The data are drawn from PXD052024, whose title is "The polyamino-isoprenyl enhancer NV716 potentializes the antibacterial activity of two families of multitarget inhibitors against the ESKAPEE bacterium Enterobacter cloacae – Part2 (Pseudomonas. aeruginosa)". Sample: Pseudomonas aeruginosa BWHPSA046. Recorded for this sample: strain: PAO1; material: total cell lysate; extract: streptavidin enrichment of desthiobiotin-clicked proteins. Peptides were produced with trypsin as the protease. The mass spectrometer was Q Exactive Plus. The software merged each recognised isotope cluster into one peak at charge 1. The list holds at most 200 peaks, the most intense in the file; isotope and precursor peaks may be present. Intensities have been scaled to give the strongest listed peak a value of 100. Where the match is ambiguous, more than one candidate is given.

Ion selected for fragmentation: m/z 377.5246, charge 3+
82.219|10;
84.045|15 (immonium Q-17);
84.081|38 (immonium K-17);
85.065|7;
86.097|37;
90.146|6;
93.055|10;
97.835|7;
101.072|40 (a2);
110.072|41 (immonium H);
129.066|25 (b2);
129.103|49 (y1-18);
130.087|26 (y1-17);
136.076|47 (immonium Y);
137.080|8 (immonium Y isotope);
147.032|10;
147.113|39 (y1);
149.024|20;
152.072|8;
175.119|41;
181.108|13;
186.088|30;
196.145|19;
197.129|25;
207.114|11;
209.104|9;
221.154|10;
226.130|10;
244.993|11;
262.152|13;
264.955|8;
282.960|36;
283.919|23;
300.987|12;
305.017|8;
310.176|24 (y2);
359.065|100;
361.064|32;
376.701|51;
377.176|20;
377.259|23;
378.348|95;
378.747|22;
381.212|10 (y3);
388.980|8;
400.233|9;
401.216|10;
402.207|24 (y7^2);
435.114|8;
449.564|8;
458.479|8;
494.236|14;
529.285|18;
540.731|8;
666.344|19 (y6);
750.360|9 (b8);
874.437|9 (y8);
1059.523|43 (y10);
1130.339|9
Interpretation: AGQAHDAVAYK
Posterior probability: 0.99
Also possible: none in contention
PTMs: none
Calculated mass: 1129.5516 Da
Mass error: +0.3 ppm
Cleavages seen: 8 of 10
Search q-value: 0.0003
From protein: Malate synthase G (glcB, Q9I636)
Location: 72-82
Organism: Pseudomonas aeruginosa
Neutral mass: 1129.552 Da
Residues whose order the peaks leave open: D6-V8